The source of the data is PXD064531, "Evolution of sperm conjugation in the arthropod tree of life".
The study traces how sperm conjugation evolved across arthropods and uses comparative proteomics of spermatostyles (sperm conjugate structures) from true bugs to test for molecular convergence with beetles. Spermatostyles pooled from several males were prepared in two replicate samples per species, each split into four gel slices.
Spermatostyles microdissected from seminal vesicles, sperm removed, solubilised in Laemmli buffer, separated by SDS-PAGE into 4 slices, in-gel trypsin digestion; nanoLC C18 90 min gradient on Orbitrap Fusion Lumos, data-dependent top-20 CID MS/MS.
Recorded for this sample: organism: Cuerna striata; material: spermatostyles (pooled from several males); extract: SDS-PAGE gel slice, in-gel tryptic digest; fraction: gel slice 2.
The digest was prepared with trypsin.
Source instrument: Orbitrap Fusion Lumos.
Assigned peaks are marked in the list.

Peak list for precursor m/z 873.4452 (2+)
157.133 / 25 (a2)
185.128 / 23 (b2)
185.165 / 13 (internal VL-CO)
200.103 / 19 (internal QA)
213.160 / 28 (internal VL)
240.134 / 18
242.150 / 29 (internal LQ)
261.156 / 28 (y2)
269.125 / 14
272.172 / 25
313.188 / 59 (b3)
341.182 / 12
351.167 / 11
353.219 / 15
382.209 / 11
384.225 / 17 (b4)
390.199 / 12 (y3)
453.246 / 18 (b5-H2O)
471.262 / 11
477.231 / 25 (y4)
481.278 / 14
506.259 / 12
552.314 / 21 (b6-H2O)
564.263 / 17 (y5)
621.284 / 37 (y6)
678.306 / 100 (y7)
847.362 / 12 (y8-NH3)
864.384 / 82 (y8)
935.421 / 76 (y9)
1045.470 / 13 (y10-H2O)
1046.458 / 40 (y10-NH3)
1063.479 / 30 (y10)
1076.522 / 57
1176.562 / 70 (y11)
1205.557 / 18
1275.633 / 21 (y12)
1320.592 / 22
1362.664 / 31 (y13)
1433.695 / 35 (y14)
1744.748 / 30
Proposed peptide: ALQASVLQAWGGSSENK, 0.99
Elemental formula: C75H120N22O26
Calculated monoisotopic mass: 1744.8744 Da
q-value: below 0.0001
Protein: Fructose-bisphosphate aldolase (g.28722, A0A1B6FL84)
Location: 307-323
Precursor neutral mass: 1744.876 Da
Order not shown by the fragments: A1-L2, N16-K17